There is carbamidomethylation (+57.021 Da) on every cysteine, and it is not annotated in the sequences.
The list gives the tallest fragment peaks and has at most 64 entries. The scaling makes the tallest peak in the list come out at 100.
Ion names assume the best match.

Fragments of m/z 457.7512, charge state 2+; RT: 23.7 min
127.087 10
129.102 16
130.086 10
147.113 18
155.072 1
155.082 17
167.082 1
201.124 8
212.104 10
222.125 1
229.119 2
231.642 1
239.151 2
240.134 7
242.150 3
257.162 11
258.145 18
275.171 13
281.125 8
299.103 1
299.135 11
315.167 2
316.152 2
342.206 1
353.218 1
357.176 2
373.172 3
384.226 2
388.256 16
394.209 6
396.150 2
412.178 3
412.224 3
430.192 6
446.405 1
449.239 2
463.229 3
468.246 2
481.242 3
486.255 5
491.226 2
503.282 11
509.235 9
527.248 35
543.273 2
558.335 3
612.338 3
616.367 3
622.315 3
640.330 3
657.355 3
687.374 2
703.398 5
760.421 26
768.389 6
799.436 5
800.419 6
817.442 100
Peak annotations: {"817.442": "y8", "527.248": "b6", "760.421": "y7", "258.145": "y2-NH3", "147.113": "y1", "155.082": "b2", "129.102": "y1-H2O", "388.256": "y3", "275.171": "y2", "299.135": "b4", "503.282": "y4", "257.162": "y2-H2O", "127.087": "a2", "130.086": "y1-NH3", "212.104": "b3", "509.235": "b6-H2O", "201.124": "int SI", "281.125": "b4-H2O", "394.209": "b5-H2O", "800.419": "y8-NH3", "768.389": "b8", "703.398": "y6", "486.255": "y4-NH3", "799.436": "y8-H2O", "242.150": "int LQ", "640.330": "b7", "616.367": "y5", "373.172": "int GSID", "622.315": "b7-H2O", "612.338": "a7", "357.176": "int DLQ", "316.152": "int SID", "229.119": "int ID", "449.239": "parent-NH3++", "315.167": "int GGSI", "342.206": "int IDL"}
Interpretation: PGGSIDLQK, 0.99
Theoretical neutral mass: 913.4869 Da
Matched intensity: 89%
Cleavages seen: 8 of 8
Organism: Homo sapiens

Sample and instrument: Taxonomy: Homo sapiens. The method of fragmentation was HCD.